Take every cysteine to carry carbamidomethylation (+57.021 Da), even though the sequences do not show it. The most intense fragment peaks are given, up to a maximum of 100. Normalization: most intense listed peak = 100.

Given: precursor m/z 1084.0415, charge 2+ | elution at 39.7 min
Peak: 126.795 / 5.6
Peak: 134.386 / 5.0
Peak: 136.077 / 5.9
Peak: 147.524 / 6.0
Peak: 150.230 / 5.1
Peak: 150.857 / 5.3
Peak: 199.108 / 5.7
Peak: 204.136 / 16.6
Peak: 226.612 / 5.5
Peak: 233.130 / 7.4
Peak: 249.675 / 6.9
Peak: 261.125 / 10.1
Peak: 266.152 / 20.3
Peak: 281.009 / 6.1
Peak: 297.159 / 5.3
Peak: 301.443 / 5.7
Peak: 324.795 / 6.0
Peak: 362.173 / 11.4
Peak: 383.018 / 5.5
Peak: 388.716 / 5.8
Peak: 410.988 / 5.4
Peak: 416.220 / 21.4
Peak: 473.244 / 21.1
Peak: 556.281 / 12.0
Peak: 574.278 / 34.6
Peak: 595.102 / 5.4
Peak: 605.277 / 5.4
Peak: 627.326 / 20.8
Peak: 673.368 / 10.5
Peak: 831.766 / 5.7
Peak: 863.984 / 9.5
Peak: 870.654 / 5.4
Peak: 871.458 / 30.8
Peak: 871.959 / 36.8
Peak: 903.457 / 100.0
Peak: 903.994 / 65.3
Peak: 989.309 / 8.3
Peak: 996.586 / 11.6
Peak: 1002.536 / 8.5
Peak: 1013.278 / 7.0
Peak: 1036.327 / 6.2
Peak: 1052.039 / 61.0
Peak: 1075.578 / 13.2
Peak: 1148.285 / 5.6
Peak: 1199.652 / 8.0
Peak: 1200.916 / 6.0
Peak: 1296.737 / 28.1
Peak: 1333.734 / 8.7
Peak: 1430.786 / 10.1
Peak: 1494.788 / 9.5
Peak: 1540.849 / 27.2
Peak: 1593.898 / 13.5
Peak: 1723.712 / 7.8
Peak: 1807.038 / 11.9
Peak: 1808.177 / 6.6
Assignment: YPTPPAPM(ox)PGPTTGLVTGPDGK (prob. 0.90)
Calculated monoisotopic mass: 2166.0667 Da
Mass error: +0.8 ppm
Cleavages seen: 11 of 21
Protein: Lipopolysaccharide-induced tumor necrosis factor-alpha factor (LITAF, Q99732)
Location: 33-54
Neutral mass: 2166.068 Da
Order not fixed by the main ion series: P7-P9, G10-L15, P19-D20, G21-K22
Assignments:
204.136: y2
416.220: y4
473.244: y5
574.278: y6
673.368: y7
1199.652: y13
903.457: y19++
1002.536: y21++
261.125: b2
362.173: b3
556.281: b5
627.326: b6
233.130: a2
266.152: int. PPA
136.077: imm Y

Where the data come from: Source species: Homo sapiens. Fragmentation used: HCD.